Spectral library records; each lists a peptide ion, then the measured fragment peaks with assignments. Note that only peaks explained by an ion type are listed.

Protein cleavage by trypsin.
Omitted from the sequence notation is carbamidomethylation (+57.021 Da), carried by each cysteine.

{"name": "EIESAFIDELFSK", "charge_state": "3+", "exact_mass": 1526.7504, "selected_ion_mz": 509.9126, "msms": [[86.096, 22, "L/I immonium"], [234.136, 19, "y2"], [243.125, 10, "b2"], [354.149, 5, "b3-18"], [358.153, 13, "internal IDE"], [372.173, 6, "b3"], [381.214, 6, "y3"], [459.203, 6, "b4"], [494.282, 23, "y4"], [512.220, 18, "b5-18"], [513.232, 13, "b5-18 13C"], [530.235, 12, "b5"], [605.321, 5, "y5-18"], [623.339, 12, "y5"], [649.313, 6, "a6"], [659.293, 20, "b6-18"], [677.296, 26, "b6"], [738.359, 100, "y6"], [834.426, 3, "y7-17"], [851.455, 15, "y7"], [887.374, 2, "b8-18"], [998.524, 3, "y8"], [1034.442, 2, "b9"]]}
P(correct): 99%

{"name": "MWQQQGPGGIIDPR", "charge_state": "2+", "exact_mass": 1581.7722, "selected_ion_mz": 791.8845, "msms": [[159.091, 2, "W immonium"], [175.123, 14, "y1"], [255.141, 2, "y2-17"], [269.126, 2, "internal GPGG"], [272.175, 100, "y2"], [290.134, 14, "a2"], [315.144, 5, "internal WQ"], [318.127, 6, "b2"], [370.165, 2, "y3-17"], [428.168, 2, "b3-18"], [446.174, 2, "b3"], [553.296, 2, "internal PGGIID"], [824.431, 3, "y8"], [881.472, 7, "y9"], [992.494, 2, "y10-17"], [1009.539, 2, "y10"], [1137.557, 2, "y11"]]}
P(correct): 99%

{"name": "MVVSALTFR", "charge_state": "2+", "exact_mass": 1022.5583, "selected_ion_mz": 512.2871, "msms": [[203.118, 35, "a2"], [231.122, 44, "b2"], [536.322, 20, "y4"], [607.346, 16, "y5"], [694.373, 29, "y6"], [775.415, 37, "y7-18"], [793.440, 100, "y7"], [892.559, 15, "y8"]]}
P(correct): 99%